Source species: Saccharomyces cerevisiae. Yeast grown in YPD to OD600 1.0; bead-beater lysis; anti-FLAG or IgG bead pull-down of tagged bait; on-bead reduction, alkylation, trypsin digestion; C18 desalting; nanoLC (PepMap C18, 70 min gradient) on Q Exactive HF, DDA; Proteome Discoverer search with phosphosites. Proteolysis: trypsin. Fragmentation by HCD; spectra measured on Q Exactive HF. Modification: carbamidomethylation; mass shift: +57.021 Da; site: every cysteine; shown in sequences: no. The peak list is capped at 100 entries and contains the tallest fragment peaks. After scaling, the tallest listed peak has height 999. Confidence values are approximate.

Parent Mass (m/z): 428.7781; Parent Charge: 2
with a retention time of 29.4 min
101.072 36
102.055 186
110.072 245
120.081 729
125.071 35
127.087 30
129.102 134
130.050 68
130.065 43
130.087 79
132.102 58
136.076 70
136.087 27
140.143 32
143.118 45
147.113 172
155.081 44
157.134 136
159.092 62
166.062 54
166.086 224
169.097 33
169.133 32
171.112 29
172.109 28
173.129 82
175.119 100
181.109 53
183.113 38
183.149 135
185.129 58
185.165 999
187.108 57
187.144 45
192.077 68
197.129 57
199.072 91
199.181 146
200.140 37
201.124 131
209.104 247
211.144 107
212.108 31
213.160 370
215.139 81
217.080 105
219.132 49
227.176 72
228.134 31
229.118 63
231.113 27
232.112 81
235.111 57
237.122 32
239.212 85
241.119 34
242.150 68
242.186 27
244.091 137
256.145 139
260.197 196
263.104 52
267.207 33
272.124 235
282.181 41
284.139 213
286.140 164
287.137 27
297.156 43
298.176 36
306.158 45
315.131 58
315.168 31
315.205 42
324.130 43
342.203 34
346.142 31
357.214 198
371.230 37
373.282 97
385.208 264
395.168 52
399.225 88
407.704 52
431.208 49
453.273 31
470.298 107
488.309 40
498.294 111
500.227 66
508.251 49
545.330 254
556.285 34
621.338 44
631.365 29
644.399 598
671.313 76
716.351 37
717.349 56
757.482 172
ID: VLVGDLIK
Certainty: secure, 99%
Modified residues: none | Theoretical neutral mass: 855.5430 Da | Mass error: -1.5 ppm | Share of listed intensity explained: 39% | Taxon: Saccharomyces cerevisiae | Precursor neutral mass: 855.542 Da
Peak labels: y1+ = 147.113; y2+ = 260.197; y3+ = 373.282; y4+ = 488.309; y5+ = 545.330; y6+ = 644.399; y7+ = 757.482; b2+ = 213.160; y1-H2O+ = 129.102; y1-NH3+ = 130.087; y2-H2O+ = 242.186; y4-H2O+ = 470.298; a2+ = 185.165; internal-VGD = 272.124; internal-GDL = 286.140; internal-DLI = 342.203; internal-LVGD = 385.208; internal-GDLI = 399.225